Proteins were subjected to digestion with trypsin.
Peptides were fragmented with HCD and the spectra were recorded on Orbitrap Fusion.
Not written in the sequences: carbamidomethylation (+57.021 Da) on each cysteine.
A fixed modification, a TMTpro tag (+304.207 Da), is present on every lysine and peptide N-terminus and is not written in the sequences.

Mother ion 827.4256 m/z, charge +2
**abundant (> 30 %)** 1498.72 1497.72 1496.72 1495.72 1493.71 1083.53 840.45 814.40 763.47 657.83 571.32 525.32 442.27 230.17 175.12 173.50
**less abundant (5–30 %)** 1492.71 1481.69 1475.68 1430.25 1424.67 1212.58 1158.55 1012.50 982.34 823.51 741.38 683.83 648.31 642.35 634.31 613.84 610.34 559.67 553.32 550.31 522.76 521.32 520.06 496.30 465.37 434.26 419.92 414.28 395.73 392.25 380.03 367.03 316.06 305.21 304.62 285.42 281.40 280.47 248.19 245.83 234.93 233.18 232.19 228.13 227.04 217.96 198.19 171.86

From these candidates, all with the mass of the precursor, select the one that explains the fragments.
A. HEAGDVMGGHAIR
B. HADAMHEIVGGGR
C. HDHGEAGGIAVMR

A, HEAGDVMGGHAIR. Matches among the b and y ions: 17 for A, 3 for B and 3 for C.

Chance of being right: 99%
Fragment assignments: 175.12: y(1), 305.21: tag ion, 414.28: a(1), 442.27: b(1), 496.30: y(4), 522.76: b(7)++, 553.32: y(5), 571.32: b(2), 610.34: y(6), 642.35: b(3), 648.31: b(10)++, 683.83: b(11)++, 741.38: y(7), 814.40: b(5), 840.45: y(8), 1012.50: y(10), 1083.53: y(11), 1158.55: b(9), 1212.58: y(12)